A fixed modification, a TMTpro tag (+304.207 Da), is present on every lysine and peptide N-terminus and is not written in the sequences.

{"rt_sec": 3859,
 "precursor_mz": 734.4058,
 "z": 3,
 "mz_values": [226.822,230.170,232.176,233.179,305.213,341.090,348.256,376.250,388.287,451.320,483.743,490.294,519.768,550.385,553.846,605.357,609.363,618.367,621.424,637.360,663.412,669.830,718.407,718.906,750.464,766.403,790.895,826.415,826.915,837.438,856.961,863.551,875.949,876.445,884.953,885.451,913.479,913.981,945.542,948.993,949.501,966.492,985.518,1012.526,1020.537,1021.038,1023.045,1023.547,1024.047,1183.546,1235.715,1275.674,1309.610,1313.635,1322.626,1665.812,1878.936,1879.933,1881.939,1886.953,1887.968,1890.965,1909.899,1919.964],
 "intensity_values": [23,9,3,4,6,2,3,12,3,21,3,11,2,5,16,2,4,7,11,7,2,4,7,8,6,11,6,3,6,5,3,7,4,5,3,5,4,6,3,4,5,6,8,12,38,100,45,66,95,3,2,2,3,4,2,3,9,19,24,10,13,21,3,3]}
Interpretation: ANFEAEESRLEAVK 0.99
PTMs: only the fixed ones
Elemental formula: C84[13C]14H159N21[15N]4O31
Calculated mass: 2200.1985 Da
Explained intensity: 25%
Bond coverage: 12 of 13
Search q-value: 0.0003
Observed mass: 2200.196 Da
Interpreted peaks: 451.320 [y_1+], 550.385 [y_2+], 621.424 [y_3+], 750.464 [y_4+], 863.551 [y_5+], 553.846 [y_7++], 1235.715 [y_8+], 618.367 [y_8++], 718.407 [y_10++], 913.479 [y_13++], 376.250 [b_1+], 490.294 [b_2+], 637.360 [b_3+], 766.403 [b_4+], 837.438 [b_5+], 966.492 [b_6+], 669.830 [b_9++], 790.895 [b_11++], 826.415 [b_12++], 875.949 [b_13++], 348.256 [a_1+], 609.363 [a_3+], 305.213 [whole tag], 718.906 [y_10++ isotope], 876.445 [b_13++ isotope], 913.981 [y_13++ isotope]

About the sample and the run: The sample under study is from Bdellovibrio bacteriovorus HD100. Sample details: strain: HD100 and K-12 MG1655; material: cell pellet; genotype: wild type; medium: Ca/HEPES buffer. Protease for the digest: trypsin. These spectra were measured on Orbitrap Fusion Lumos.